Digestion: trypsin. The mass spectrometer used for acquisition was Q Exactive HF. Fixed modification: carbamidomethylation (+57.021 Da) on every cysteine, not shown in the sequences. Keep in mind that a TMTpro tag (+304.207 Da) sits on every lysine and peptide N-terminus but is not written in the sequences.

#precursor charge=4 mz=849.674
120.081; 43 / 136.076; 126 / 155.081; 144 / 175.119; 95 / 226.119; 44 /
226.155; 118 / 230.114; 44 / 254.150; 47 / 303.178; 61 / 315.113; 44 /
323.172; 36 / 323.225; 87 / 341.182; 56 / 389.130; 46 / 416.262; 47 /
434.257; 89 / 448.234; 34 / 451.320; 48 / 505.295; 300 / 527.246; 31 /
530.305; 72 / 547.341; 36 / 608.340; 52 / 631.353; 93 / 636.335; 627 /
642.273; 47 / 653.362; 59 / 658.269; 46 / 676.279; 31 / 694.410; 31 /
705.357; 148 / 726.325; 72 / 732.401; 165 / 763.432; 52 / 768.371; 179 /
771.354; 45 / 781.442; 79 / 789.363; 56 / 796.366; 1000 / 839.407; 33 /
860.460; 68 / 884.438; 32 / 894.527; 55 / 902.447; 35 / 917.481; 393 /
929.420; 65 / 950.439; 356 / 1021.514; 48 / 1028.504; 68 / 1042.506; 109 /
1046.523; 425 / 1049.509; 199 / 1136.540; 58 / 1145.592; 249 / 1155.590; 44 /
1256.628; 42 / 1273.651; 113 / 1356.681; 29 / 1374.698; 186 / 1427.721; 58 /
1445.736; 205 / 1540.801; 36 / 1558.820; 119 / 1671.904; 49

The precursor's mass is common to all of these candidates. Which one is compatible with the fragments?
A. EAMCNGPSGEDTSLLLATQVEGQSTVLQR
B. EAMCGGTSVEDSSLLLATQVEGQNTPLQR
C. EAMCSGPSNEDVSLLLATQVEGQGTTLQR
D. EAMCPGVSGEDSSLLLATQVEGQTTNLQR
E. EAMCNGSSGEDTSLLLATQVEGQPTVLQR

Option: D; peptide: EAMCPGVSGEDSSLLLATQVEGQTTNLQR.

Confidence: 99%
Identified fragments: 175.12 (y1) | 303.18 (y2) | 416.26 (y3) | 530.31 (y4) | 631.35 (y5) | 732.40 (y6) | 860.46 (y7) | 917.48 (y8) | 1046.52 (y9) | 1145.59 (y10) | 1273.65 (y11) | 1374.70 (y12) | 1445.74 (y13) | 1558.82 (y14) | 1671.90 (y15) | 434.26 (b1) | 505.30 (b2) | 636.34 (b3) | 796.37 (b4) | 950.44 (b6) | 1049.51 (b7) | 1136.54 (b8) | 1028.50 (y9-H2O) | 1256.63 (y11-NH3) | 1356.68 (y12-H2O) | 1427.72 (y13-H2O) | 1540.80 (y14-H2O) | 608.34 (a3) | 768.37 (a4) | 1021.51 (a7) | 155.08 (int. PG) | 230.11 (int. TQ) | 254.15 (int. PGV) | 315.11 (int. CPG) | 341.18 (int. PGVS) | 389.13 (int. MCP) | 527.25 (int. PGVSGE)